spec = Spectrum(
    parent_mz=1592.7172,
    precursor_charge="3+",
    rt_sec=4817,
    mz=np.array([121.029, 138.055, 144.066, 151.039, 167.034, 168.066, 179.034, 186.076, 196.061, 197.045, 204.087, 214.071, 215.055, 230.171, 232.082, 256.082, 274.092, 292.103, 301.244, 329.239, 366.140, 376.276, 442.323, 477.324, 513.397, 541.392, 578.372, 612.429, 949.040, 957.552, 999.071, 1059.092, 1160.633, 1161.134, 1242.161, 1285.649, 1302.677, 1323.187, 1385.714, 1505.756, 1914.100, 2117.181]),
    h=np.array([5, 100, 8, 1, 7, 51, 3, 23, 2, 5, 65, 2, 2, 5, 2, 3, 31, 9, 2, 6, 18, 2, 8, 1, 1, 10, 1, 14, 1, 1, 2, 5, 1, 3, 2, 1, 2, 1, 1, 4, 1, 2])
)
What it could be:
1. [+229.1629]-VLVAPPSEEANTTK[+229.1629] plus an N-glycan near 2862 Da; its composition is open - probable
Interpreted peaks: y1 (376.276), y2 (477.324), y3 (578.372), y10 (1302.677), b1 (329.239), b2 (442.323), b3 (541.392), b4 (612.429), y10-17 (1285.649), a1 (301.244), a3 (513.397), oxonium HexNAc fragment (138.055), oxonium HexNAc fragment (144.066), oxonium HexNAc-2H2O (168.066), oxonium HexNAc-H2O (186.076), oxonium HexNAc (204.087), oxonium NeuAc-H2O (274.092), oxonium NeuAc (292.103), oxonium HexHexNAc (366.140), Y0^2 (957.552), Y1^2 (1059.092), Y2^2 (1160.633), Y0 (1914.100), Y1 (2117.181), intact tag (230.171), Y2^2+i (1161.134)

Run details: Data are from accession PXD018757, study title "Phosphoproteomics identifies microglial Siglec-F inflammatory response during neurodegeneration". Sample from Mus musculus. The sample: method: TMT labelled, phosphopeptide enrichment, LC-MS/MS. The digest was prepared with trypsin. Spectra were acquired by HCD fragmentation.